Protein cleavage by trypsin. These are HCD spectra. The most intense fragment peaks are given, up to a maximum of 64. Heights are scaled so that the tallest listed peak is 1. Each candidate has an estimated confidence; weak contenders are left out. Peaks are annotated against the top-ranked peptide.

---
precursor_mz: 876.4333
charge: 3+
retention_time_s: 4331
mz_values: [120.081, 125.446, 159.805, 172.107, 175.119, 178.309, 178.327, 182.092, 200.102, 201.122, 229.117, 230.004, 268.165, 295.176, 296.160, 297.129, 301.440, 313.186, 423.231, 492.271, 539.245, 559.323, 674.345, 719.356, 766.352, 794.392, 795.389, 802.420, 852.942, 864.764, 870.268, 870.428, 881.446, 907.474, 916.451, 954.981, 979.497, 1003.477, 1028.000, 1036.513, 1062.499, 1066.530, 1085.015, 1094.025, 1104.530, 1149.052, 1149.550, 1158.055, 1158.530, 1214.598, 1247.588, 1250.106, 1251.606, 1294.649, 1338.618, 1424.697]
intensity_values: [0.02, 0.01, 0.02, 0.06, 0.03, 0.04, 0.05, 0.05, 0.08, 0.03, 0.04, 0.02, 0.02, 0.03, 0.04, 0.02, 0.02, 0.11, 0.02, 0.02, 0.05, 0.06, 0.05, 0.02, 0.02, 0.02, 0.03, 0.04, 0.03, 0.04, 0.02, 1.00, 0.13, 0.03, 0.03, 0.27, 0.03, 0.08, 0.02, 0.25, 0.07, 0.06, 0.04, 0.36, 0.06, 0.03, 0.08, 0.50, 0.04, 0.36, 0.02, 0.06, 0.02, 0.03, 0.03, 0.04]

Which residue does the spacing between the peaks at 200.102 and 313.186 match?
Between the peaks lies a gap of 113.084, matching leucine or isoleucine (L/I), for which the residue mass is 113.084.

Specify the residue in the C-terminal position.
It is arginine (R).

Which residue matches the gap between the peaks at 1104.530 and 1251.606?
Subtraction gives 147.076, which matches the residue mass of phenylalanine (F) (147.068).

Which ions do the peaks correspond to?
m/z 870.428: parent-H2O^3+
m/z 1158.055: y20^2+
m/z 1094.025: y19^2+
m/z 1214.598: y21^2+
m/z 954.981: y17^2+
m/z 1036.513: y18^2+
m/z 881.446: y16^2+
m/z 313.186: b3
m/z 1149.550: y20-NH3^2+
m/z 1003.477: y9
m/z 200.102: b2
m/z 1062.499: b9-NH3
m/z 1250.106: y22^2+
m/z 1104.530: y10
m/z 559.323: y5
m/z 172.107: a2
m/z 674.345: y6
m/z 182.092: b2-H2O
m/z 539.245: b5-NH3
m/z 296.160: b3-NH3
m/z 1085.015: y19-H2O^2+
m/z 802.420: y7
m/z 1149.052: y20-H2O^2+
m/z 1338.618: y12
m/z 916.451: y8
m/z 295.176: b3-H2O
m/z 852.942: y15^2+
m/z 201.122: internal-LS
m/z 175.119: y1
m/z 1251.606: y11
m/z 1028.000: y18-NH3^2+
m/z 423.231: b4-H2O
m/z 120.081: imm(F)

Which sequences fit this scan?
- QAIQDYFGRPLSFTSNQDEAIAR [very strong, 99%]

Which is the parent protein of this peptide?
Heat shock protein 70 family (Rt10032_c21g6535, A0A511KQ69, Rhodotorula toruloides), residues 351 to 373 (other genes whose proteins hold it: 1).

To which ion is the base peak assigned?
m/z 870.428 is parent-H2O^3+: the whole peptide after loss of water.

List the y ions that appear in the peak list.
y1, y5, y6, y7, y8, y9, y10, y11, y12, y15, y16, y17, y18, y19, y20, y21 and y22.